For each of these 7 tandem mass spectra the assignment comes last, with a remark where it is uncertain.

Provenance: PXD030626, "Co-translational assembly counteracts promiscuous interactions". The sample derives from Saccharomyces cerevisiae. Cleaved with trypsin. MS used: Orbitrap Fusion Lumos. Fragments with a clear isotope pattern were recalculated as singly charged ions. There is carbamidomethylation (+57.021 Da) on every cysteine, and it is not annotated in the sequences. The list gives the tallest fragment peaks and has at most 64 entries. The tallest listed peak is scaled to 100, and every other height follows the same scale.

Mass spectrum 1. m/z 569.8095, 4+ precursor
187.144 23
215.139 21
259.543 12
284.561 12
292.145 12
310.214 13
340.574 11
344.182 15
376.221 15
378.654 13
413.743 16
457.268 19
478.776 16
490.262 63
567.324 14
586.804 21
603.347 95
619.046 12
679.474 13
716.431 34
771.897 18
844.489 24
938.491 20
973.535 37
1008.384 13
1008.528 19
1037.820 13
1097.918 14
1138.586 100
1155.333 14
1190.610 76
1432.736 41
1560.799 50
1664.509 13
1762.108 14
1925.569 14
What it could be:
#1 TKKEENILM[Oxidation]SIEQLLNGATK (90%)
Mass error: -0.2 ppm
Bond coverage: 8 of 19
What each peak is:
187.144 23 none
215.139 21 none
259.543 12 none
284.561 12 none
292.145 12 none
310.214 13 none
340.574 11 none
344.182 15 none
376.221 15 y4
378.654 13 none
413.743 16 y8-H2O(2+)
457.268 19 none
478.776 16 b8(2+)
490.262 63 y5
567.324 14 none
586.804 21 b10-H2O(2+)
603.347 95 y6
619.046 12 none
679.474 13 none
716.431 34 y7
771.897 18 b13-H2O(2+)
844.489 24 y8
938.491 20 none
973.535 37 y9
1008.384 13 none
1008.528 19 none
1037.820 13 none
1097.918 14 none
1138.586 100 none
1155.333 14 none
1190.610 76 b10
1432.736 41 b12
1560.799 50 b13
1664.509 13 none
1762.108 14 none
1925.569 14 none

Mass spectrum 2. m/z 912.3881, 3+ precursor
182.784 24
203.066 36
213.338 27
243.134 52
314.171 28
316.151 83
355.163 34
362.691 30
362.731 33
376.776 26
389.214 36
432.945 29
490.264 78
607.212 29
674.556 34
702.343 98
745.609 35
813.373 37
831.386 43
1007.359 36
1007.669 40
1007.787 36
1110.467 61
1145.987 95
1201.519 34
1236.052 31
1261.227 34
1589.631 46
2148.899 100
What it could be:
#1 SDLEAATDEQDRENTNDEPDTNQK (90%)
Mass error: -0.5 ppm
Bond coverage: 9 of 23
What each peak is:
182.784 24 none
203.066 36 b2
213.338 27 none
243.134 52 internal LE
314.171 28 internal LEA
316.151 83 b3
355.163 34 none
362.691 30 none
362.731 33 none
376.776 26 none
389.214 36 y3
432.945 29 none
490.264 78 y4
607.212 29 none
674.556 34 none
702.343 98 y6
745.609 35 none
813.373 37 y7-H2O
831.386 43 y7
1007.359 36 none
1007.669 40 none
1007.787 36 none
1110.467 61 y19(2+)
1145.987 95 y20(2+)
1201.519 34 none
1236.052 31 none
1261.227 34 none
1589.631 46 none
2148.899 100 y18

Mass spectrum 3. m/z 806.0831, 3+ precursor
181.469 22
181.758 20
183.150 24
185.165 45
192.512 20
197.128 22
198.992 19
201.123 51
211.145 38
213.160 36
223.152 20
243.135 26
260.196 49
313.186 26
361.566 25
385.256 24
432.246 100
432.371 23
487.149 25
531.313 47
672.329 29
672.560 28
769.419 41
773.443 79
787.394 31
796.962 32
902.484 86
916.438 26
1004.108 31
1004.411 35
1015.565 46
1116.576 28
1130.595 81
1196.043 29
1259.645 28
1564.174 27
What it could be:
#1 VLESINDSVSLEDLEEIVGDIK (90%)
Mass error: +0.3 ppm
Bond coverage: 9 of 21
What each peak is:
181.469 22 none
181.758 20 none
183.150 24 none
185.165 45 a2
192.512 20 none
197.128 22 none
198.992 19 none
201.123 51 internal SI
211.145 38 none
213.160 36 b2
223.152 20 none
243.135 26 internal LE
260.196 49 y2
313.186 26 none
361.566 25 none
385.256 24 none
432.246 100 y4
432.371 23 none
487.149 25 none
531.313 47 y5
672.329 29 none
672.560 28 none
769.419 41 none
773.443 79 y7
787.394 31 none
796.962 32 none
902.484 86 y8
916.438 26 none
1004.108 31 none
1004.411 35 none
1015.565 46 y9
1116.576 28 none
1130.595 81 y10
1196.043 29 none
1259.645 28 y11
1564.174 27 none

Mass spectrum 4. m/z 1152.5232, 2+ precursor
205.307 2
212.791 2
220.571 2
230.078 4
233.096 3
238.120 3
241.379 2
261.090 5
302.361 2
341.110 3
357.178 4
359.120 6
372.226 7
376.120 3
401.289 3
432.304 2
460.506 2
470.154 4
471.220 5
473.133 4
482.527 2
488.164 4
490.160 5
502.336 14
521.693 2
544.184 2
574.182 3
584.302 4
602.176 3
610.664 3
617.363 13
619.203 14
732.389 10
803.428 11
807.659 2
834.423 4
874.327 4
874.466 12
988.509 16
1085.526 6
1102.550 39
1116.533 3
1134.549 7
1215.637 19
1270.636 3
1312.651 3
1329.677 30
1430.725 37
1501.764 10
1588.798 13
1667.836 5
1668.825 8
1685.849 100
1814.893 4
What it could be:
#1 MEDNEPSATNINNAADDTILR (99%)
Mass error: -0.7 ppm
Bond coverage: 17 of 20
What each peak is:
205.307 2 none
212.791 2 none
220.571 2 none
230.078 4 internal DN
233.096 3 a2
238.120 3 none
241.379 2 none
261.090 5 b2
302.361 2 none
341.110 3 internal EDN-H2O
357.178 4 internal PSAT
359.120 6 internal EDN
372.226 7 none
376.120 3 b3
401.289 3 y3
432.304 2 none
460.506 2 none
470.154 4 none
471.220 5 internal PSATN
473.133 4 b4-NH3
482.527 2 none
488.164 4 internal EDNE
490.160 5 b4
502.336 14 y4
521.693 2 none
544.184 2 none
574.182 3 none
584.302 4 internal PSATNI
602.176 3 b5-NH3
610.664 3 none
617.363 13 y5
619.203 14 b5
732.389 10 y6
803.428 11 y7
807.659 2 none
834.423 4 y16-H2O(2+)
874.327 4 b8
874.466 12 y8
988.509 16 y9
1085.526 6 y10-NH3
1102.550 39 y10
1116.533 3 none
1134.549 7 none
1215.637 19 y11
1270.636 3 none
1312.651 3 y12-NH3
1329.677 30 y12
1430.725 37 y13
1501.764 10 y14
1588.798 13 y15
1667.836 5 y16-H2O
1668.825 8 y16-NH3
1685.849 100 y16
1814.893 4 y17

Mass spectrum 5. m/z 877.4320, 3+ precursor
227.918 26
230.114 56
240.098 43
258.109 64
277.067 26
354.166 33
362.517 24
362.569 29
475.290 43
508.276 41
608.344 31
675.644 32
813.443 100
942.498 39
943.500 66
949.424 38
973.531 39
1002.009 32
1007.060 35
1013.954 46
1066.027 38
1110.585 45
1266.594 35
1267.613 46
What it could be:
#1 QELEEQAHQAQLDHEQQITQVK (60%)
#2 another sequence or form (40%)
What each peak is:
227.918 26 none
230.114 56 a2
240.098 43 b2-H2O
258.109 64 b2
277.067 26 none
354.166 33 b3-NH3
362.517 24 none
362.569 29 none
475.290 43 y4
508.276 41 none
608.344 31 none
675.644 32 none
813.443 100 none
942.498 39 none
943.500 66 none
949.424 38 b16-NH3(2+)
973.531 39 y8
1002.009 32 none
1007.060 35 none
1013.954 46 none
1066.027 38 y18(2+)
1110.585 45 y9
1266.594 35 none
1267.613 46 none

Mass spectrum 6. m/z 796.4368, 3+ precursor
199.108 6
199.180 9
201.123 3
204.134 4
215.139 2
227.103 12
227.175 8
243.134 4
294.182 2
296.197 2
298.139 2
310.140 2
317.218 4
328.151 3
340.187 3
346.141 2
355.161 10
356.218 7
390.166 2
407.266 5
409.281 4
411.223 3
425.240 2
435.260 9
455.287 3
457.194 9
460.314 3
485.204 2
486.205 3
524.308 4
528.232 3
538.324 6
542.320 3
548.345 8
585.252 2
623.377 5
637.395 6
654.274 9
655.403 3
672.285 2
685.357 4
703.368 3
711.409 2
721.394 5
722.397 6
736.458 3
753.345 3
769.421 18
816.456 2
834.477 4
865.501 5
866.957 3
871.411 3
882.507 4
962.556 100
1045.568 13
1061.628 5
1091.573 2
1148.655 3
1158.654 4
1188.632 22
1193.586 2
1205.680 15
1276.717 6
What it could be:
#1 ILEVSIPTEEAGSVPEIYSLLK (99%)
Mass error: +0.1 ppm
Bond coverage: 14 of 21
What each peak is:
199.108 6 internal PT
199.180 9 a2
201.123 3 internal SI
204.134 4 none
215.139 2 internal LE-CO
227.103 12 internal PE
227.175 8 b2
243.134 4 internal LE
294.182 2 none
296.197 2 none
298.139 2 none
310.140 2 internal PTE-H2O
317.218 4 none
328.151 3 internal PTE
340.187 3 internal PEI
346.141 2 none
355.161 10 none
356.218 7 b3
390.166 2 none
407.266 5 none
409.281 4 none
411.223 3 none
425.240 2 none
435.260 9 none
455.287 3 b4
457.194 9 internal PTEE
460.314 3 y4
485.204 2 none
486.205 3 none
524.308 4 b5-H2O
528.232 3 internal PTEEA
538.324 6 none
542.320 3 b5
548.345 8 none
585.252 2 internal PTEEAG
623.377 5 y5
637.395 6 b6-H2O
654.274 9 none
655.403 3 b6
672.285 2 none
685.357 4 none
703.368 3 internal PEIYSL
711.409 2 none
721.394 5 none
722.397 6 none
736.458 3 y6
753.345 3 none
769.421 18 none
816.456 2 none
834.477 4 none
865.501 5 y7
866.957 3 y16(2+)
871.411 3 none
882.507 4 none
962.556 100 y8
1045.568 13 none
1061.628 5 y9
1091.573 2 none
1148.655 3 y10
1158.654 4 none
1188.632 22 none
1193.586 2 none
1205.680 15 y11
1276.717 6 y12

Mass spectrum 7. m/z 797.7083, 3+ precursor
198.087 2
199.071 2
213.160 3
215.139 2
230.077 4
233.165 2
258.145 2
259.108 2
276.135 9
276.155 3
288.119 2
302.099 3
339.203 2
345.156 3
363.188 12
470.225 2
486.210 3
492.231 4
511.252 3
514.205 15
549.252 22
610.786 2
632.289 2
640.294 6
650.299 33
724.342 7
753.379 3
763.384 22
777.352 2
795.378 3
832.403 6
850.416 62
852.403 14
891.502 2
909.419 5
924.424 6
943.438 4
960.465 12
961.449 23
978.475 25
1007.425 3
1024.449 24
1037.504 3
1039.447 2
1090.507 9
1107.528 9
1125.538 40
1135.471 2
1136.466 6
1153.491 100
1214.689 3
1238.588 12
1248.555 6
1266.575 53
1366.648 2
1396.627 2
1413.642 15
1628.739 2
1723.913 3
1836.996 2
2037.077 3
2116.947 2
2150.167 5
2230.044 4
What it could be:
#1 NDFHPLQGDEIFQSLTGESEK (99%)
Mass error: +0.2 ppm
Bond coverage: 16 of 20
What each peak is:
198.087 2 none
199.071 2 none
213.160 3 none
215.139 2 internal LT
230.077 4 b2
233.165 2 none
258.145 2 y2-H2O
259.108 2 none
276.135 9 internal FQ
276.155 3 y2
288.119 2 internal TGE
302.099 3 internal GDE
339.203 2 internal PLQ
345.156 3 none
363.188 12 y3
470.225 2 none
486.210 3 a4
492.231 4 y4
511.252 3 internal PLQGD
514.205 15 b4
549.252 22 y5
610.786 2 none
632.289 2 y6-H2O
640.294 6 internal PLQGDE
650.299 33 y6
724.342 7 b6
753.379 3 none
763.384 22 y7
777.352 2 none
795.378 3 none
832.403 6 y8-H2O
850.416 62 y8
852.403 14 b7
891.502 2 none
909.419 5 b8
924.424 6 none
943.438 4 none
960.465 12 y9-H2O
961.449 23 y9-NH3
978.475 25 y9
1007.425 3 b9-NH3
1024.449 24 b9
1037.504 3 none
1039.447 2 none
1090.507 9 none
1107.528 9 y10-H2O
1125.538 40 y10
1135.471 2 b10-H2O
1136.466 6 b10-NH3
1153.491 100 b10
1214.689 3 none
1238.588 12 a11
1248.555 6 b11-H2O
1266.575 53 b11
1366.648 2 none
1396.627 2 b12-NH3
1413.642 15 b12
1628.739 2 b14
1723.913 3 none
1836.996 2 none
2037.077 3 none
2116.947 2 none
2150.167 5 none
2230.044 4 none